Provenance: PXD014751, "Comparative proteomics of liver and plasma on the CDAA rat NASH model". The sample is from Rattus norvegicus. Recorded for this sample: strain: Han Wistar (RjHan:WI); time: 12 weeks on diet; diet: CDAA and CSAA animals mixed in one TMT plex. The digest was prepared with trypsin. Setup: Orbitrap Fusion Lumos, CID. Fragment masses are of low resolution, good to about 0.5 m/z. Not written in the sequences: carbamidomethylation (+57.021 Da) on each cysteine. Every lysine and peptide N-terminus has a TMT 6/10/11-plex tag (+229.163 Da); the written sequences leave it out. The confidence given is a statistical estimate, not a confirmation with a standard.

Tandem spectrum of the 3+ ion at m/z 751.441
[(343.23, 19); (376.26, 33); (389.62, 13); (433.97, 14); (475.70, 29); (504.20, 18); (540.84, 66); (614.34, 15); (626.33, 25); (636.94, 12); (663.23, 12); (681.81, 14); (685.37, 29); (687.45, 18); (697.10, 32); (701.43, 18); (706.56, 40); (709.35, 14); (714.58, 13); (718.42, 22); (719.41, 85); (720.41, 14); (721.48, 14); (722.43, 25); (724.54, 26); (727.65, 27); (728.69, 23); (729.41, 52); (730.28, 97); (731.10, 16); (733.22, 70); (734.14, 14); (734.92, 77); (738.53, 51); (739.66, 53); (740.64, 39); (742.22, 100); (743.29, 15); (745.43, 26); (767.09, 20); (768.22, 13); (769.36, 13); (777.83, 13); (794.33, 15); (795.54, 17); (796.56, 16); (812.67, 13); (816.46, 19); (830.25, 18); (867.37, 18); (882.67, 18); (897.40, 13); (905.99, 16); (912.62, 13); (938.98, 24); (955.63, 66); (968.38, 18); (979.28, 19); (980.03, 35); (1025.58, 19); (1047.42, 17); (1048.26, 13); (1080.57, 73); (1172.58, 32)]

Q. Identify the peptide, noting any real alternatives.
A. IPVASVATGFPAGQTHLK - 99%

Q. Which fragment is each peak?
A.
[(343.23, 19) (b1); (376.26, 33) (y1); (389.62, 13) (unassigned); (433.97, 14) (unassigned); (475.70, 29) (unassigned); (504.20, 18) (b9-H2O^2); (540.84, 66) (y8^2); (614.34, 15) (y9^2); (626.33, 25) (y3); (636.94, 12) (unassigned); (663.23, 12) (unassigned); (681.81, 14) (unassigned); (685.37, 29) (unassigned); (687.45, 18) (unassigned); (697.10, 32) (unassigned); (701.43, 18) (unassigned); (706.56, 40) (unassigned); (709.35, 14) (y4-H2O); (714.58, 13) (unassigned); (718.42, 22) (unassigned); (719.41, 85) (unassigned); (720.41, 14) (unassigned); (721.48, 14) (unassigned); (722.43, 25) (unassigned); (724.54, 26) (unassigned); (727.65, 27) (unassigned); (728.69, 23) (unassigned); (729.41, 52) (unassigned); (730.28, 97) (unassigned); (731.10, 16) (unassigned); (733.22, 70) (unassigned); (734.14, 14) (unassigned); (734.92, 77) (unassigned); (738.53, 51) (unassigned); (739.66, 53) (unassigned); (740.64, 39) (unassigned); (742.22, 100) (unassigned); (743.29, 15) (unassigned); (745.43, 26) (precursor-H2O^3); (767.09, 20) (unassigned); (768.22, 13) (unassigned); (769.36, 13) (unassigned); (777.83, 13) (unassigned); (794.33, 15) (unassigned); (795.54, 17) (unassigned); (796.56, 16) (unassigned); (812.67, 13) (unassigned); (816.46, 19) (unassigned); (830.25, 18) (unassigned); (867.37, 18) (unassigned); (882.67, 18) (b16^2); (897.40, 13) (unassigned); (905.99, 16) (unassigned); (912.62, 13) (y6); (938.98, 24) (b17^2); (955.63, 66) (y17^2); (968.38, 18) (unassigned); (979.28, 19) (unassigned); (980.03, 35) (unassigned); (1025.58, 19) (b9); (1047.42, 17) (unassigned); (1048.26, 13) (unassigned); (1080.57, 73) (y8); (1172.58, 32) (b10)]

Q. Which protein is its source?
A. deoxyribose-phosphate aldolase (Dera, F1M1H0), residues 120 to 137.

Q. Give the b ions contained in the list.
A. b1, b9, b10, b16 and b17.